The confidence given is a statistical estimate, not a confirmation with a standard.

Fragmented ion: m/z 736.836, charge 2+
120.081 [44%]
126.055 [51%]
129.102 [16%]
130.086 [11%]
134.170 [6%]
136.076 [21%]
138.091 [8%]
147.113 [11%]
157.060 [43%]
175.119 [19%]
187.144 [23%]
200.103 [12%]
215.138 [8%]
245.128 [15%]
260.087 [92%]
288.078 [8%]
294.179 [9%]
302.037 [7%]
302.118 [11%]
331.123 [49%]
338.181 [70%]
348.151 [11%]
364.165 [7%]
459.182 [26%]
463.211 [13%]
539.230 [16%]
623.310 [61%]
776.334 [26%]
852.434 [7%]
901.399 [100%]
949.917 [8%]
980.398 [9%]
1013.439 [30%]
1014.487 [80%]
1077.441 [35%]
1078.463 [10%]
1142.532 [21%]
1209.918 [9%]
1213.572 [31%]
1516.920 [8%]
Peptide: SD[Carbamidomethyl]AQIYDGLDYR [40%] or [Carbamidomethyl]-SDAQIYDGLDYR [35%]
The fragments leave the site open.
Explained peaks under the best match:
ion	m/z
Imm-Y	136.08
y1	175.12
AQ internal	200.10
b2	260.09
b3	331.12
y2	338.18
b4	459.18
y5	623.31
y7	901.40
y8	1014.49
y9	1142.53
y10	1213.57

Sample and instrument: This one is from Flavobacterium johnsoniae. Conditions of this sample: strain: CJ1827 (streptomycin-resistant derivative of ATCC 17061); material: cell lysate; medium: Casitone Yeast Extract (CYE); extract: anti-GFP co-immunoprecipitation after DSSO cross-linking. Cleavage enzyme: trypsin. Instrument | Q Exactive Plus. The peak lists were processed by MaxQuant, which moves fragments of known charge to their 1+ m/z.